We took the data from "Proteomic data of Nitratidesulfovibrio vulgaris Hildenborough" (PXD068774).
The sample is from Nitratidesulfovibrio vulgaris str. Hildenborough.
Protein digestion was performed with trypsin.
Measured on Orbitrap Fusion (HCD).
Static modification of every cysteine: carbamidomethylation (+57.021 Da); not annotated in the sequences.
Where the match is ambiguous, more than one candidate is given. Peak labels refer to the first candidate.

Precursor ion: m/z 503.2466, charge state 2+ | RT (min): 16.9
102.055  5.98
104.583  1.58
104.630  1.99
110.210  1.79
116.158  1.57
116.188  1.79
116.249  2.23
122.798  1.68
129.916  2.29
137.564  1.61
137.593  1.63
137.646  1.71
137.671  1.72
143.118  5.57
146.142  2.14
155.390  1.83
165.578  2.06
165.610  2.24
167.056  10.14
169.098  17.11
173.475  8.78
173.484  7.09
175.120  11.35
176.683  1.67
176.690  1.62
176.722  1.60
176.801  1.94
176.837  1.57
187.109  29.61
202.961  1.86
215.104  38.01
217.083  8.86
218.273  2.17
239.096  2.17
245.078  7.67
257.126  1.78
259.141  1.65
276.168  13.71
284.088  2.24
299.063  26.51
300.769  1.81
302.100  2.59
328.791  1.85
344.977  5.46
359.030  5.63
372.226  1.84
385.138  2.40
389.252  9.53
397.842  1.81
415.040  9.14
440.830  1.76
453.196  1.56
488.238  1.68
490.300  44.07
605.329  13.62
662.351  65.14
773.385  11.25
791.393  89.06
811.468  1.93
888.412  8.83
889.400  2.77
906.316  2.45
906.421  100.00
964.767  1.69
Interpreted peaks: y1 +R at 175.12, y2 +T at 276.17, y3 +L at 389.25, y4 +T at 490.30, y5 +D at 605.33, y6 +G at 662.35, y7 +E at 791.39, y8 +D at 906.42, b2 +VD at 215.10, y2-NH3 at 259.14, y3-NH3 at 372.23, y7-H2O at 773.39, y8-H2O at 888.41, y8-NH3 at 889.40, a2 at 187.11, int. DT at 217.08, int. DE at 245.08, int. DEG-H2O at 284.09, int. DEG at 302.10, imm(E) at 102.06
What it could be:
1) VDEGDTLTR 99%
Elemental formula: C40H68N12O18
Calculated mass: 1004.4775 Da
Error: +1.2 ppm
Share of listed intensity explained: 74%
Cleavages seen: 8 of 8
Protein match: Phosphatidylserine decarboxylase proenzyme (psd, Q726X7)
Position in protein: 163-171
Observed mass: 1004.479 Da
Residues whose order the peaks leave open: none